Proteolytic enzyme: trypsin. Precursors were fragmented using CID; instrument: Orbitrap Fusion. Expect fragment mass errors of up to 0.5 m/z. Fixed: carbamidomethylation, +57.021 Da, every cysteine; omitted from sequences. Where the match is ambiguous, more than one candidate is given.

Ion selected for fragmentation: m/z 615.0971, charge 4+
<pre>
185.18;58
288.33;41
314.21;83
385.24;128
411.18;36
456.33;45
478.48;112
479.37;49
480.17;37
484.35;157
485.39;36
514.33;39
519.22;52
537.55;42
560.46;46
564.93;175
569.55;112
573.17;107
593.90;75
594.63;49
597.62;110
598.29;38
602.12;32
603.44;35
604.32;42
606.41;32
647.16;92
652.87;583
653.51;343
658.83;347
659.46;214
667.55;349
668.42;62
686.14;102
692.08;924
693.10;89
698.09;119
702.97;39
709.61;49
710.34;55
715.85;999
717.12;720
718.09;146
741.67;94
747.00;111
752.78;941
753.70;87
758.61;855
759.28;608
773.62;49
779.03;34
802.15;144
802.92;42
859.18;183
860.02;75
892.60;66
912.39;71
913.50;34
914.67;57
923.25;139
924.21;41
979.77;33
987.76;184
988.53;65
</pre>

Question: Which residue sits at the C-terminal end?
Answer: R (arginine).

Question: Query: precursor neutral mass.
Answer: First m/z − 1.00728, then × 4: 2456.359 Da.

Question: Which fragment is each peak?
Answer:
593.90,y10^2
667.55,y11^2
717.12,y12^2
478.48,y12^3
773.62,y13^2
802.15,y14^2
859.18,y15^2
573.17,y15^3
923.25,y16^2
987.76,y17^2
658.83,y17^3
692.08,y18^3
715.85,y19^3
758.61,y20^3
185.18,b2
314.21,b3
385.24,b4
484.35,b5
912.39,b9
741.67,b14-18^2 or b7
485.39,b5 iso1
913.50,b9 iso1

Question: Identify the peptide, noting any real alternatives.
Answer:
1. ALEAVEQNGIVFIDEIDKVAKR (99%)

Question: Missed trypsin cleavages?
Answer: The missed-cleavage count is 2, with no cut after K18 and K21.

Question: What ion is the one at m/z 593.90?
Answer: Peak m/z 593.90 -> y10^2: the last 10 residues (IDEIDKVAKR), charge 2+.